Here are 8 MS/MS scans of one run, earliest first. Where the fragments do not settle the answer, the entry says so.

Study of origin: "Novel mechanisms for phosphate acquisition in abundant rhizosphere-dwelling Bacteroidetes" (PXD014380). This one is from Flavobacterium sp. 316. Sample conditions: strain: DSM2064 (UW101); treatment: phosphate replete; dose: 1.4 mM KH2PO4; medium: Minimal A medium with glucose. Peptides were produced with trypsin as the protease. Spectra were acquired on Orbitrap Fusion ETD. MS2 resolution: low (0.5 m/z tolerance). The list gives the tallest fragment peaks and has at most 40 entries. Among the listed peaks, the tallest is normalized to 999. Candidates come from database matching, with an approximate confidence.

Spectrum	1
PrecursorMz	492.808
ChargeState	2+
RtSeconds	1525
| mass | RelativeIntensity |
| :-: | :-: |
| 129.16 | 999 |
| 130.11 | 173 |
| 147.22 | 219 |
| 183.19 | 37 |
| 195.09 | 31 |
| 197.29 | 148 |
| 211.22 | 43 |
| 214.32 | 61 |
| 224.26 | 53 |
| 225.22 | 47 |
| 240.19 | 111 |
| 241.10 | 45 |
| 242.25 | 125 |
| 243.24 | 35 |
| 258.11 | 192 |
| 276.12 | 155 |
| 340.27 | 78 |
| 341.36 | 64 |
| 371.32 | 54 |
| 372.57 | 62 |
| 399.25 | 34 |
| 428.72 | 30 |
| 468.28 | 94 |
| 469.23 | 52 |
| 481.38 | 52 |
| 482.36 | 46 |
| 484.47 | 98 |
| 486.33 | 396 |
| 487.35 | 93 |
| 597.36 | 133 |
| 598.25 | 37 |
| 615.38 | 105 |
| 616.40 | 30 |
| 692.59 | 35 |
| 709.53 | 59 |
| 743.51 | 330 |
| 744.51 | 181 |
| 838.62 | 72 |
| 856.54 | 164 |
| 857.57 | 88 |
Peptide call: no reliable match

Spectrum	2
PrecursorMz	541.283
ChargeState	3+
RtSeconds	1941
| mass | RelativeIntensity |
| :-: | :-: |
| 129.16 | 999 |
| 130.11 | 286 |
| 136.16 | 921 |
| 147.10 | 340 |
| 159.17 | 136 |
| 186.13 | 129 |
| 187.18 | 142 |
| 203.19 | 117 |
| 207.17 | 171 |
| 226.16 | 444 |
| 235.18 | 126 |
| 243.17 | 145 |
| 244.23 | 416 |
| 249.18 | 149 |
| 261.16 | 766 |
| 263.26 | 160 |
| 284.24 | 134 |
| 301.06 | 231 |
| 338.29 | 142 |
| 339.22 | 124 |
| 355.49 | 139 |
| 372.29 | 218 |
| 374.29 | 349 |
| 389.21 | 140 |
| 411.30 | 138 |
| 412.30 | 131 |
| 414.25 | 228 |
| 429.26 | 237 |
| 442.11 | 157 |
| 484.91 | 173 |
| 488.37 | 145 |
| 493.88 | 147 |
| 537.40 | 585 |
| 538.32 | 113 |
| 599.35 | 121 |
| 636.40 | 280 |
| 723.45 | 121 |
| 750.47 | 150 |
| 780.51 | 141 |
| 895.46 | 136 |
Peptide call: YDAEGNSGILNINLK at M+1
Certainty: likely
Labelled peaks: 129.16 -> y1-18 | 136.16 -> immonium Y | 147.10 -> y1 | 243.17 -> y2-17 | 244.23 -> y4^2 | 261.16 -> b2-18 | 374.29 -> y3 | 414.25 -> y7^2 | 636.40 -> y12^2

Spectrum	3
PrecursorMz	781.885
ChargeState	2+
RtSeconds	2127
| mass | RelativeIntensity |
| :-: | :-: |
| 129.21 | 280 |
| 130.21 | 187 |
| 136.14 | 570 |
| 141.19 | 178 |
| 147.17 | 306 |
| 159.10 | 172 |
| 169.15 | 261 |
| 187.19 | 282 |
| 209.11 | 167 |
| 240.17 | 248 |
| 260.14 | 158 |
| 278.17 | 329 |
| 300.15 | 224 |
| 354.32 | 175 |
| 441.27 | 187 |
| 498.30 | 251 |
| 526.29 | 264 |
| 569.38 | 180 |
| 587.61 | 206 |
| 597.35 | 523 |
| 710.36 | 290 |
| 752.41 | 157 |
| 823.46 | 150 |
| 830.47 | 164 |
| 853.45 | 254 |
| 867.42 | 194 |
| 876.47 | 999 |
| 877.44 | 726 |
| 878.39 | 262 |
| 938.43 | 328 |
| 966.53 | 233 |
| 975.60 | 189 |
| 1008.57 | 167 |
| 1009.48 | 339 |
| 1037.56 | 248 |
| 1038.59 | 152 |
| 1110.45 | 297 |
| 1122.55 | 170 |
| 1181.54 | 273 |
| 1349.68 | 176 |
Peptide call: SATEHAILNANYMK
Certainty: probable
Chemical formula: C67H107N19O22S
Theoretical neutral mass: 1561.7559 Da
Labelled peaks: 129.21 -> y1-18 | 136.14 -> immonium Y | 141.19 -> b2-18 | 147.17 -> y1 | 159.10 -> b2 | 260.14 -> b3 | 278.17 -> y2 | 441.27 -> y3 | 498.30 -> a5 | 526.29 -> b5 | 569.38 -> a6 | 597.35 -> b6 | 710.36 -> b7 | 823.46 -> b8 | 853.45 -> y7 | 966.53 -> y8 | 1008.57 -> b10 | 1037.56 -> y9 | 1038.59 -> y9 13C | 1122.55 -> b11

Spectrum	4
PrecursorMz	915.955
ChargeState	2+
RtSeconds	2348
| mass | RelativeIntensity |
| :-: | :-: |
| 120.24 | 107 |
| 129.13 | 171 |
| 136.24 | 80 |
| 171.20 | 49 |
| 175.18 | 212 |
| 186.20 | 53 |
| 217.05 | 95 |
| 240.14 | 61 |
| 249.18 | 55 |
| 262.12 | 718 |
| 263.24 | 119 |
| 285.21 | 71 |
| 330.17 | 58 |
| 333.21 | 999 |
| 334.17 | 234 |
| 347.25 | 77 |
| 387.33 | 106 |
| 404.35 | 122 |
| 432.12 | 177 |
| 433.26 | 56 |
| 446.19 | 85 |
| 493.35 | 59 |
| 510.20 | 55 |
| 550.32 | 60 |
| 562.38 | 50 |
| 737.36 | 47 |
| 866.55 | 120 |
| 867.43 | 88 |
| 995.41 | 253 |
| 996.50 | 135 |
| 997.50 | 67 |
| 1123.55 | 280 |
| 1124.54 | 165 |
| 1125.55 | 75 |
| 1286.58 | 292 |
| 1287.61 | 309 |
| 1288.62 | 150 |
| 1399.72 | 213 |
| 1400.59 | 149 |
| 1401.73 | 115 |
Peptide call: none found

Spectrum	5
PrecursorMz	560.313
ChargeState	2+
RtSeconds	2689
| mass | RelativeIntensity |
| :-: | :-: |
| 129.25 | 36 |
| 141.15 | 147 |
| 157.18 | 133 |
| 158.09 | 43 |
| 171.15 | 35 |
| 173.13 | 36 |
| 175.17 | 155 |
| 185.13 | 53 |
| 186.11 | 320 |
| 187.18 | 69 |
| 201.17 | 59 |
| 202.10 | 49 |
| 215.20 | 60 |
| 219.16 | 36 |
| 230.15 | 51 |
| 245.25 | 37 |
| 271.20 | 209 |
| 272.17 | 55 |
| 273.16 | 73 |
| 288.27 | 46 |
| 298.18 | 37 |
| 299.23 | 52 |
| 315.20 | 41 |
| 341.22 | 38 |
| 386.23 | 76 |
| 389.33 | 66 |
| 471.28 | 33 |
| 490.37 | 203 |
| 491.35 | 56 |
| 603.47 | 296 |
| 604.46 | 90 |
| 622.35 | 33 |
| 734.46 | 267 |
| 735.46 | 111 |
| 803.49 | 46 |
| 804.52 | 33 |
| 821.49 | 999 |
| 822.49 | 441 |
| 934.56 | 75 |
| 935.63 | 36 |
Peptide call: GGAISMLTTVR[Methyl]
Certainty: possible
Labelled peaks: 171.15 -> y1-18 | 186.11 -> b3 | 271.20 -> a4 or y2-17 | 288.27 -> y2 | 299.23 -> b4 | 386.23 -> b5 | 389.33 -> y3 | 490.37 -> y4 | 491.35 -> y4 13C | 603.47 -> y5 | 604.46 -> y5 13C | 734.46 -> y6 | 735.46 -> y6 13C | 803.49 -> y7-18 | 821.49 -> y7 | 822.49 -> y7 13C | 934.56 -> y8 | 935.63 -> y8 13C

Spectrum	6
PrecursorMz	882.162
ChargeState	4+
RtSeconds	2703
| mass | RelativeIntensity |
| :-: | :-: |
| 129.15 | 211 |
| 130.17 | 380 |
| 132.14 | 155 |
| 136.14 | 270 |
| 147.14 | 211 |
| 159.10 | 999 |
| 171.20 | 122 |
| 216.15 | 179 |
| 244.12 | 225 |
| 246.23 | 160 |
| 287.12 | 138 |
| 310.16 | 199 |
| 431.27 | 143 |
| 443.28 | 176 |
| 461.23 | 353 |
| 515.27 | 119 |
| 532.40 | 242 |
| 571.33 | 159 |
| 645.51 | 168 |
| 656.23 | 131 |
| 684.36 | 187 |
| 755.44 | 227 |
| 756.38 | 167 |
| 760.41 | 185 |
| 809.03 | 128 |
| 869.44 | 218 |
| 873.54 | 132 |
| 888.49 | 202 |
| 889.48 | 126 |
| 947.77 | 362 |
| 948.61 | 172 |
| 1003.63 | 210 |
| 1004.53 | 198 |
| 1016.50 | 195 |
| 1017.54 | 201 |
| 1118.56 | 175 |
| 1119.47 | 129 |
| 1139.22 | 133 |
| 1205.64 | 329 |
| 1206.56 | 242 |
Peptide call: NRGDQLANFKQGN[Deamidated]GDYGGIAGWSDDGADITNAVK
Certainty: likely
Alternative assignments: NRGDQLANFKQ[Deamidated]GNGDYGGIAGWSDDGADITNAVK (unlikely)
The peaks do not settle the modification site.
Source protein: Formylglycine-generating sulfatase enzyme (BB050_01059, A0AAC9D035)
Labelled peaks (best match): 129.15 -> y1-18 | 130.17 -> y1-17 | 136.14 -> immonium Y | 147.14 -> y1 | 159.10 -> immonium W | 216.15 -> y4^2 | 246.23 -> y2 | 310.16 -> b3-18 | 431.27 -> y4 | 443.28 -> b4 | 515.27 -> y5-17 | 532.40 -> y5 | 571.33 -> b5 | 645.51 -> y6 | 684.36 -> b6 | 755.44 -> b7 | 760.41 -> y7 | 809.03 -> b15^2 | 869.44 -> b8 | 888.49 -> y9 | 889.48 -> y9 13C | 947.77 -> b18^2 | 1003.63 -> y10 | 1016.50 -> b9 | 1118.56 -> y11 | 1119.47 -> y11 13C | 1205.64 -> y12 | 1206.56 -> y12 13C

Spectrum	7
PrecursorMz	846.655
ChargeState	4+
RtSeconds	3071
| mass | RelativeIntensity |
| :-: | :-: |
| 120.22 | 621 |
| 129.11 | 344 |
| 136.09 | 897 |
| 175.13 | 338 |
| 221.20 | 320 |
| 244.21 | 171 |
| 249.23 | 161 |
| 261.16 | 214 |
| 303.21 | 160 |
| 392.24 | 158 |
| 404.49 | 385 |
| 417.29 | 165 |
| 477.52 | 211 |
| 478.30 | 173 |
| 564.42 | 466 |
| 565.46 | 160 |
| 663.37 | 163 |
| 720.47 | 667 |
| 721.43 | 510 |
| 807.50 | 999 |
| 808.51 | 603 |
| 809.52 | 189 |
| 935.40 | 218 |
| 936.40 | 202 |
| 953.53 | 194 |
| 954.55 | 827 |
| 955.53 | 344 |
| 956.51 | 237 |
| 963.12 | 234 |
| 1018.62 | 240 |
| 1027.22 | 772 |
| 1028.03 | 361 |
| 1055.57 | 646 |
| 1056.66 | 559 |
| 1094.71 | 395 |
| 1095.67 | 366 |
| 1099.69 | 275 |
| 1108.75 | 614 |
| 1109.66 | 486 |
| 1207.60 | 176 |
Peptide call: unknown

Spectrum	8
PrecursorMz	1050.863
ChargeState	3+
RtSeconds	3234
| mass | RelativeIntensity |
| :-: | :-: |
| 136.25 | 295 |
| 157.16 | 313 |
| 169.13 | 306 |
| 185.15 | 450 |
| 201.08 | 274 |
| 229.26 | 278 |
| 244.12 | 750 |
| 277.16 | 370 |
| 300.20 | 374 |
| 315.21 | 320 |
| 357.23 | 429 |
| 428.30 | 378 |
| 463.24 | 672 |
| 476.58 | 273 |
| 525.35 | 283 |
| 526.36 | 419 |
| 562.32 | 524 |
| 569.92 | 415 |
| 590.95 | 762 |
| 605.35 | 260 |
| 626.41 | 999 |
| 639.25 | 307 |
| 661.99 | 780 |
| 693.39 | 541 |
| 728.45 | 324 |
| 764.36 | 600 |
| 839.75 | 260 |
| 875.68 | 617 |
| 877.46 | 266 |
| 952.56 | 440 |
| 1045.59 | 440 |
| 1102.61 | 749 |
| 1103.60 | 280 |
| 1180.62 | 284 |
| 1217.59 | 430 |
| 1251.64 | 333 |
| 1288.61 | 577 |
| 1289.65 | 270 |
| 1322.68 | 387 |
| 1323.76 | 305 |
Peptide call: IAGRPEQAEVEAAIDQAIAN[Deamidated]GPALAMVNSDK
Certainty: probable
Chemical formula: C133H220N38O48S
Theoretical neutral mass: 3149.5663 Da
Source protein: Isocitrate dehydrogenase [NADP] (NU08_2401, A0A444VY19)
Labelled peaks: 157.16 -> a2 | 185.15 -> b2 | 463.24 -> y4 | 476.58 -> b9^2 | 526.36 -> b10^2 | 562.32 -> y5 | 590.95 -> b11^2 | 626.41 -> b12^2 | 661.99 -> b13^2 | 693.39 -> y6 | 764.36 -> y7 | 839.75 -> b16^2 | 875.68 -> b17^2 | 877.46 -> y8 | 952.56 -> b9 | 1045.59 -> y10 | 1102.61 -> y11 | 1103.60 -> y11 13C | 1180.62 -> b11 | 1217.59 -> y12 | 1251.64 -> b12 | 1288.61 -> y13 | 1289.65 -> y13 13C | 1322.68 -> b13 | 1323.76 -> b13 13C